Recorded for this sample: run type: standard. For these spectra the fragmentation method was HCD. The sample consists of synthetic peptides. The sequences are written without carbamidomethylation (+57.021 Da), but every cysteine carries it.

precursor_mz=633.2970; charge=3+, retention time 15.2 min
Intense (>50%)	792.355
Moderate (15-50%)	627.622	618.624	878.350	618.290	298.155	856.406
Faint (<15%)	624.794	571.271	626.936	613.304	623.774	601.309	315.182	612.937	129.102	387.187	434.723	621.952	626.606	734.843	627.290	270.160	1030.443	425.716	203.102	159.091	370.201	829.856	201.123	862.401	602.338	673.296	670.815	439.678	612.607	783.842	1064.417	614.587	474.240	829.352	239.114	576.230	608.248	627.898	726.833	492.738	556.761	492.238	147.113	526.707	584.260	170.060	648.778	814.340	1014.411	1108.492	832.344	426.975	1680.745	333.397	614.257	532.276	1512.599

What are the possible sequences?
#1 WKDQDIEDEHKNQGR (high)

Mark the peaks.
ion	m/z
immonium W	159.091
b2-NH3	298.155
b2	315.182
y6(2+)	370.201
y7-H2O(2+)	425.716
y7(2+)	434.723
y4	474.240
y8(2+)	492.238
y8(2+) 13C	492.738
y9(2+)	556.761
y14(3+)	571.271
y5	602.338
y10(2+)	613.304
precursor-H2O(3+)	627.290
precursor-NH3(3+)	627.622
b10(2+)	648.778
y11(2+)	670.815
b5	673.296
y12(2+)	734.843
y13-NH3(2+)	783.842
y13(2+)	792.355
y14(2+)	856.406
b8	1030.443